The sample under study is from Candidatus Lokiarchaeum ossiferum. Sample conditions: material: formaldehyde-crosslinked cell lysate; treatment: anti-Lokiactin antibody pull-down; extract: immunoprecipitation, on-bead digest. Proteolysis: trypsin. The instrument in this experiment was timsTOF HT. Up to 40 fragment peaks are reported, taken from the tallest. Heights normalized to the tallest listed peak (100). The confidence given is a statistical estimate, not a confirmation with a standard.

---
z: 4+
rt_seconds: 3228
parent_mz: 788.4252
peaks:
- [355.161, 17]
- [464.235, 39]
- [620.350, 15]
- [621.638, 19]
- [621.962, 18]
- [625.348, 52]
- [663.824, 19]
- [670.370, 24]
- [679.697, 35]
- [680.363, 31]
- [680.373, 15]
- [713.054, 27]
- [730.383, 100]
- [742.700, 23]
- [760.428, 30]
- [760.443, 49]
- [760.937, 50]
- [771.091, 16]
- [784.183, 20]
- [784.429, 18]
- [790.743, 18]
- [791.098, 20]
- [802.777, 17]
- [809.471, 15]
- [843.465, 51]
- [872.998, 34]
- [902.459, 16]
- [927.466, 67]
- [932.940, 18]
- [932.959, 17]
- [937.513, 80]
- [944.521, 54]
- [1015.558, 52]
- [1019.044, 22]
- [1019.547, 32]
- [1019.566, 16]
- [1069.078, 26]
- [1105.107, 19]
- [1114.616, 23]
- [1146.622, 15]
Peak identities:
y8: 730.383
y9: 843.465
y10: 944.521
y11: 1015.558
y12: 1114.616
b15^2+: 760.428
b17^2+: 872.998
b18^2+: 937.513
b18^3+: 625.348
b19^2+: 1019.044
b19^3+: 679.697
prec-NH3^4+: 784.183
int PQE: 355.161
b15^2+ isotope: 760.937
prec-NH3^4+ isotope: 784.429
b19^2+ isotope: 1019.547
Best match: KLPGFPIVLHGSSSVPQEYVATINANGGGLK
Reliability: 0.90
PTMs: none
Chemical formula: C143H228N38O42
Theoretical neutral mass: 3149.6873 Da
Precursor error: -5.0 ppm
Share of listed intensity explained: 54%
Precursor neutral mass: 3149.672 Da
Order not fixed by the main ion series: K1-V15, P16-Q17, N24-K31